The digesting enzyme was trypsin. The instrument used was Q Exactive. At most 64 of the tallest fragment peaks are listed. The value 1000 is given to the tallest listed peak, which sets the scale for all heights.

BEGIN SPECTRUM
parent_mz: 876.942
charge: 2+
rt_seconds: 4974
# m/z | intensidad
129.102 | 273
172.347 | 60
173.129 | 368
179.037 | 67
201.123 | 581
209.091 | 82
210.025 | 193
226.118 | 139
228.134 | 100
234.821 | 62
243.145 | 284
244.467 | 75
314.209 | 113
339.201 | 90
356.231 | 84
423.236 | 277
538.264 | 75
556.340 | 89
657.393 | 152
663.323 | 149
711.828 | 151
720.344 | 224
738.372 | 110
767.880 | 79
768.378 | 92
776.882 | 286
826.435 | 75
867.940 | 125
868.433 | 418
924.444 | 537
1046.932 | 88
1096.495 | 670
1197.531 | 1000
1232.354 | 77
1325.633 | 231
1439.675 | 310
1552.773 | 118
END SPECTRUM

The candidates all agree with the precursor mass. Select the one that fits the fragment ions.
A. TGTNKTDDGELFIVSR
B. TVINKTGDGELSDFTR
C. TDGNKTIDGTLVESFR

Best fit: B

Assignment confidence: confident
What each peak is: a2 = 173.13; b2 = 201.12; internal-IN = 228.13; internal-NK = 243.15; b3 = 314.21; internal-INK = 356.23; y3 = 423.24; y4 = 538.26; b5 = 556.34; b6 = 657.39; y12++ = 663.32; y13-NH3++ = 711.83; y13++ = 720.34; y6 = 738.37; y14-H2O++ = 767.88; y14-NH3++ = 768.38; y14++ = 776.88; parent-H2O++ = 867.94; parent-NH3++ = 868.43; y8 = 924.44; y10 = 1096.50; y11 = 1197.53; y12 = 1325.63; y13 = 1439.68; y14 = 1552.77